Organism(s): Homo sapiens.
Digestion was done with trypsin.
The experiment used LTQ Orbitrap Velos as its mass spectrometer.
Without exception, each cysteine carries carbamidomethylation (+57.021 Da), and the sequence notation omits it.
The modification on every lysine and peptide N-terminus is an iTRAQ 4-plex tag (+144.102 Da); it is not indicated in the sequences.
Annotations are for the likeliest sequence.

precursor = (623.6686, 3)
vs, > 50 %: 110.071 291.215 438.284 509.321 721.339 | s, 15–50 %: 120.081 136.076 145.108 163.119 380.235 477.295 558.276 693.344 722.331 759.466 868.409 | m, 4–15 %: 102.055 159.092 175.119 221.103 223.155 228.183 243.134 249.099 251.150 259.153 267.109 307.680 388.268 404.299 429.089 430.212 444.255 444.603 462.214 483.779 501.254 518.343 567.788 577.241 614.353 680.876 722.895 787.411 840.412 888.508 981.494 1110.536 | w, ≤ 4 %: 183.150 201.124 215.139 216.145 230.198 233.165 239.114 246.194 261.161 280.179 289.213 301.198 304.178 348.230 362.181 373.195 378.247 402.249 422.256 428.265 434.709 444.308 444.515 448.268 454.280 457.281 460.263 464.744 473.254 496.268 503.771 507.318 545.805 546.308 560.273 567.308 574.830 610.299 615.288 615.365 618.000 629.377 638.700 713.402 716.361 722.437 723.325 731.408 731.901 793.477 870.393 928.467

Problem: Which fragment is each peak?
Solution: 102.055 Imm-E, 110.071 Imm-H, 120.081 Imm-F, 136.076 Imm-Y, 145.108 intact tag, 215.139 int(LE-28), 223.155 int(HL-28), 233.165 int(FL-28), 239.114 int(EH-28), 243.134 int(LE), 249.099 int(EH-18), 251.150 int(HL), 259.153 b1, 261.161 int(FL), 267.109 int(EH), 291.215 y1, 373.195 b2, 380.235 y5^2, 438.284 y2, 473.254 a4, 501.254 b4, 509.321 y3, 558.276 b5, 574.830 y8^2, 693.344 a6, 716.361 b12^2, 721.339 b6, 722.331 b6 iso1, 723.325 b6 iso2, 759.466 y5, 840.412 a7, 868.409 b7, 888.508 y6, 981.494 b8, 1110.536 b9

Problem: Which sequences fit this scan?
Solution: NNGAGYFLEHLAFK 99%